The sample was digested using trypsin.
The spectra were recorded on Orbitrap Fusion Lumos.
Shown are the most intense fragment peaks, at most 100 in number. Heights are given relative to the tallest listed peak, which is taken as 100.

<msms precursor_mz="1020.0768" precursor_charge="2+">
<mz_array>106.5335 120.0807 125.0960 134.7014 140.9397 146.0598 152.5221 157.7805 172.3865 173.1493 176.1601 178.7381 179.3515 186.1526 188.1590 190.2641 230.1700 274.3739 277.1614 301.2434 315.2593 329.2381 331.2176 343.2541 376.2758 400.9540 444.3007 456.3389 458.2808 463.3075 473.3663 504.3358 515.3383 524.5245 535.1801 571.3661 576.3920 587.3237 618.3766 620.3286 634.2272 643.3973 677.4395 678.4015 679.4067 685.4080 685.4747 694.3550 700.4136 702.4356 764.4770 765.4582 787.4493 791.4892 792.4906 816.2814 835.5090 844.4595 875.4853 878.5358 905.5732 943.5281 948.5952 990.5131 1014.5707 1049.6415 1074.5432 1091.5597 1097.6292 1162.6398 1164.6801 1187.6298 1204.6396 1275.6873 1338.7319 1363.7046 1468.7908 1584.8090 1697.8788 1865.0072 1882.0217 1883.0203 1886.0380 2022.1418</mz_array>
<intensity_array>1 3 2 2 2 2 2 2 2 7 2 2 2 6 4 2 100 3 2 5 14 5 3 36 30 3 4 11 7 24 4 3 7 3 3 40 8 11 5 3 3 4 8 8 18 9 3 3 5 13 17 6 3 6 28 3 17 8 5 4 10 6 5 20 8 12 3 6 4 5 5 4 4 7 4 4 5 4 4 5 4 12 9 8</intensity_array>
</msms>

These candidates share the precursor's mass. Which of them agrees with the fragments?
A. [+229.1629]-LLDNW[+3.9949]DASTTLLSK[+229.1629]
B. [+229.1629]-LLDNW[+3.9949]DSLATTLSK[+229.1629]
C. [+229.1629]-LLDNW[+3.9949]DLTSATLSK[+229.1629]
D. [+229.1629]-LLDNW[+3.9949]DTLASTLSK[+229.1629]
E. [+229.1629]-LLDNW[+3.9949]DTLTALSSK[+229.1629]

Answer: D, [+229.1629]-LLDNW[+3.9949]DTLASTLSK[+229.1629]. The matched b and y ions number 12 for A, 13 for B, 15 for C, 19 for D and 15 for E.

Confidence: probable, 90%
Assignments: 230.1700 intact tag | 571.3661 b3 | 343.2541 b1 | 376.2758 y1 | 463.3075 y2 | 990.5131 b6 | 764.4770 y5 | 835.5090 y6 | 315.2593 a1 | 1049.6415 y8 | 456.3389 b2 | 685.4080 b4 | 677.4395 y4 | 576.3920 y3 | 1275.6873 b9 | 1091.5597 b7 | 1164.6801 y9 | 1468.7908 y11 | 875.4853 b5 | 948.5952 y7 | 1204.6396 b8 | 535.1801 internal-DNW[+3.9949]D | 1074.5432 b7-NH3